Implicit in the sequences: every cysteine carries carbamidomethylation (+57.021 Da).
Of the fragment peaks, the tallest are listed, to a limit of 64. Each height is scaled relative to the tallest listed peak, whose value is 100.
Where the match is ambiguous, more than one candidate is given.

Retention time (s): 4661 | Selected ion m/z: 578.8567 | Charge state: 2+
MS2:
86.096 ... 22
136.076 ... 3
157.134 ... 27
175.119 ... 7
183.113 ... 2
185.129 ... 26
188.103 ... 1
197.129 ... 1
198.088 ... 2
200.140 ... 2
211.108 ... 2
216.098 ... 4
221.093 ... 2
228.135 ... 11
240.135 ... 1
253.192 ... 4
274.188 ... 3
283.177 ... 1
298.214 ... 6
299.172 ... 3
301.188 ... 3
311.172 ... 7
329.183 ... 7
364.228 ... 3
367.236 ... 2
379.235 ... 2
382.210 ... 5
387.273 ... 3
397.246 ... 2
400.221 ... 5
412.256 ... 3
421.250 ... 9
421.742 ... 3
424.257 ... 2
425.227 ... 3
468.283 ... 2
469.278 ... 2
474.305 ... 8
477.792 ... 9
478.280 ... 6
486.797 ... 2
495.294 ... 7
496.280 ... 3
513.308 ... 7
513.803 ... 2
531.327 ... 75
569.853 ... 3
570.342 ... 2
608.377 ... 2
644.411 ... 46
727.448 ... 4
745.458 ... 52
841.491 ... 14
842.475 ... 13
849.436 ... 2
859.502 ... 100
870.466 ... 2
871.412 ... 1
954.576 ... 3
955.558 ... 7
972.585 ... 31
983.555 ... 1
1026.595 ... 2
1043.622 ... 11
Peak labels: 859.502 y8, 531.327 y5, 745.458 y7, 644.411 y6, 972.585 y9, 157.134 a2, 185.129 b2, 86.096 immonium L/I, 841.491 y8-18, 842.475 y8-17, 228.135 int. IN, 1043.622 y10, 421.250 y8-18^2, 477.792 y9-18^2, 474.305 y4, 329.183 int. INT, 175.119 y1, 513.308 b5, 495.294 b5-18, 311.172 int. INT-18, 955.558 y9-17, 478.280 y9-17^2, 298.214 b3, 400.221 int. AINT, 216.098 int. NT, 727.448 y7-18, 299.172 int. AIN, 364.228 y7-18^2, 421.742 y8-17^2, 954.576 y9-18, 412.256 b4, 387.273 y3, 274.188 y2, 496.280 b5-17, 569.853 precursor-18^2, 1026.595 y10-17, 513.803 y10-17^2, 200.140 int. IN-28, 608.377 b6-18, 198.088 int. NT-18, 486.797 y9^2, 570.342 precursor-17^2, 188.103 int. NT-28
Candidate sequences:
- LAINTIGSLVR (99%)
Formula: C51H93N15O15 | Mass error: +1.1 ppm | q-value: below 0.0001 | From protein: Geranylgeranyl diphosphate reductase, chloroplastic (KIW84_041657, A0A9D4XD85) | Protein's organism: Pisum sativum

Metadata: Biological source: Lathyrus oleraceus. The sample: material: chloroplast membrane fraction; extract: sucrose gradient membrane fraction, in-gel tryptic digest. Digest: trypsin. Which instrument? Orbitrap Eclipse.